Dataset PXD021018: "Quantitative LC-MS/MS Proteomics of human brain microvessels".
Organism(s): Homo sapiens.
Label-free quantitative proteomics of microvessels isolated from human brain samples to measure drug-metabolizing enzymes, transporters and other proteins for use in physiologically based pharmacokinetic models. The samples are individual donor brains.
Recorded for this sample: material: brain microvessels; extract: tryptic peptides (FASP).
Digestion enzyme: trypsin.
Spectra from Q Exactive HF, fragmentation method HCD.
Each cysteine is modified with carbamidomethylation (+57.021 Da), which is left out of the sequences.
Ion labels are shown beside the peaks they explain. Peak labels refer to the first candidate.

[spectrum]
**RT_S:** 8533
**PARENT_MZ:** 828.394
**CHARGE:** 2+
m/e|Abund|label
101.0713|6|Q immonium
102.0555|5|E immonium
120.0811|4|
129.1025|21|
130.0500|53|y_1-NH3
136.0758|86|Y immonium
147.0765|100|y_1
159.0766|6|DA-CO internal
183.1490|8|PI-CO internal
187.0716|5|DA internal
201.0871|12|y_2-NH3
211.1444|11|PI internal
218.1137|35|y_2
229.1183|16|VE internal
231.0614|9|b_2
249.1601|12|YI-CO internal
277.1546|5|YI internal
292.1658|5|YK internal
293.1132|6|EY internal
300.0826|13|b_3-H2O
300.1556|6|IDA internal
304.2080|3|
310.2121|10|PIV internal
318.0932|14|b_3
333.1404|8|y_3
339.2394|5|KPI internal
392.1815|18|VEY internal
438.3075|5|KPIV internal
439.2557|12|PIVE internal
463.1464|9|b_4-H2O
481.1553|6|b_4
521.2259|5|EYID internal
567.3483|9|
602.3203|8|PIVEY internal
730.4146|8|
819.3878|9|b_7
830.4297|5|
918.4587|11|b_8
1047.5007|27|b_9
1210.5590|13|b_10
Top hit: DDSYKPIVEYIDAQ, probability 99%
Theoretical neutral mass: 1654.7726 Da | Bonds covered: 10 of 13 | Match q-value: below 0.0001